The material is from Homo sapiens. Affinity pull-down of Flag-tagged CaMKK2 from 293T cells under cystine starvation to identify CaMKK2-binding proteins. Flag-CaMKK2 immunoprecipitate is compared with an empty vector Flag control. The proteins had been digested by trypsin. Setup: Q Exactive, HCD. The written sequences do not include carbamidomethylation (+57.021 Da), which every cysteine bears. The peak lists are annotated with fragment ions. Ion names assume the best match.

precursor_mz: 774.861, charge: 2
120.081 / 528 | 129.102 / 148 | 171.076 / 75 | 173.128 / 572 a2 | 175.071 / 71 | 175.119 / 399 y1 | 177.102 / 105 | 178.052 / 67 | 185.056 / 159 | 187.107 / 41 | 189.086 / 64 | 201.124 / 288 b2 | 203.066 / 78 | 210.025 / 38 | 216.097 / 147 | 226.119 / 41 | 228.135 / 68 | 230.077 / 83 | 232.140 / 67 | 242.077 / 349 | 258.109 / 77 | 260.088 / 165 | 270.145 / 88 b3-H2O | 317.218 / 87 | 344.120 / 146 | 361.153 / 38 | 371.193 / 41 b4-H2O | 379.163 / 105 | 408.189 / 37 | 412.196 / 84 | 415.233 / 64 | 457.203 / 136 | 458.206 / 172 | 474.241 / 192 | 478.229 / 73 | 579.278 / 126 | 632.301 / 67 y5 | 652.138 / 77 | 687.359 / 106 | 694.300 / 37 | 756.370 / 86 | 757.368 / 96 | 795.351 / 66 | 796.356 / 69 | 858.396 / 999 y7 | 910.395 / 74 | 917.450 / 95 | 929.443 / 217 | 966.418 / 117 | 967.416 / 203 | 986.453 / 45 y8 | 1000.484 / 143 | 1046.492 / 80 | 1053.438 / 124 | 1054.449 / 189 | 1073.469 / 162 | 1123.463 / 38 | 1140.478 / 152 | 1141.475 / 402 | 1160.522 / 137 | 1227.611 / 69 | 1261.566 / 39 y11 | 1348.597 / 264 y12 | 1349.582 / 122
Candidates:
* TVSTSSQPEENVDR - firm
Calculated monoisotopic mass: 1547.7063 Da
Matched intensity: 30%
Bond coverage: 6 of 13
From protein: Tyrosine-protein kinase ABL2 (ABL2, P42684)
Taxon: Homo sapiens
Residues the ladder does not order: T1-V2, T4-S6, P8-E9, E10-D13